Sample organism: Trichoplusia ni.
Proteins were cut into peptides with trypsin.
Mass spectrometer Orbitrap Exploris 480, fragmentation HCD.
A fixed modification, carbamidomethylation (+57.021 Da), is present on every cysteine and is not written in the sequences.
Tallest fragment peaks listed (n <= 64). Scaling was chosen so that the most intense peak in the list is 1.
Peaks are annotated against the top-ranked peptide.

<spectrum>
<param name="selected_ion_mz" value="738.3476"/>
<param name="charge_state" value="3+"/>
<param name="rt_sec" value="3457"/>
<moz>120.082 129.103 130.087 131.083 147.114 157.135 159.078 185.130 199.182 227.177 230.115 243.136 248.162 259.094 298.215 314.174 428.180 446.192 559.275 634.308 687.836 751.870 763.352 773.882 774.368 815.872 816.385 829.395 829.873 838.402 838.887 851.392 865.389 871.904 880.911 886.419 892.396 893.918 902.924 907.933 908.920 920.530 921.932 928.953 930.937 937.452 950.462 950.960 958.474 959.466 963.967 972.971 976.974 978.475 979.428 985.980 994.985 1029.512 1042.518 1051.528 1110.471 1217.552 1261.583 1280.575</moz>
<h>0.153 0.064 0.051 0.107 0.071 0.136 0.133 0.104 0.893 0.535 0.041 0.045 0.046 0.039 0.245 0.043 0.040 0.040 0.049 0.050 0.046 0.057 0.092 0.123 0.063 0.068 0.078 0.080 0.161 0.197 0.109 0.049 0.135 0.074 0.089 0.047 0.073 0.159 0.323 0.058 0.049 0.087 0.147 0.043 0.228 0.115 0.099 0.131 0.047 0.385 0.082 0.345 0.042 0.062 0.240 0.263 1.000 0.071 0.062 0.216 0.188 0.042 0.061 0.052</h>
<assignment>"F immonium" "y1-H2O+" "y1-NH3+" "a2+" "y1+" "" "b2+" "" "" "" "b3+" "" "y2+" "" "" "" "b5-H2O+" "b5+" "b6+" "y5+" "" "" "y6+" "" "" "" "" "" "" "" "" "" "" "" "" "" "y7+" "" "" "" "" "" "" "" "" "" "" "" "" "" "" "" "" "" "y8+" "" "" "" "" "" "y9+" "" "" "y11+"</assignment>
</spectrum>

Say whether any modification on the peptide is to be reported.
No, none.

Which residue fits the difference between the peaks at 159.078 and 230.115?
Peak-to-peak difference 71.037; matches alanine (A), residue mass 71.037.

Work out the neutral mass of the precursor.
Applying (m/z − 1.00728) × 3 yields 2212.021 Da.

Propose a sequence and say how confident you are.
SAATDILNFGIMSEEQEETK 0.99

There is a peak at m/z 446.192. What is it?
m/z 446.192 is assigned as b5+, that is, the first 5 residues (SAATD), charge 1+.

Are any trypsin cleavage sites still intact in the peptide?
No missed cleavages.

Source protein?
Protein PTCD3 homolog, mitochondrial-like (LOC113508484, A0A7E5X4M0), residues 534 to 553.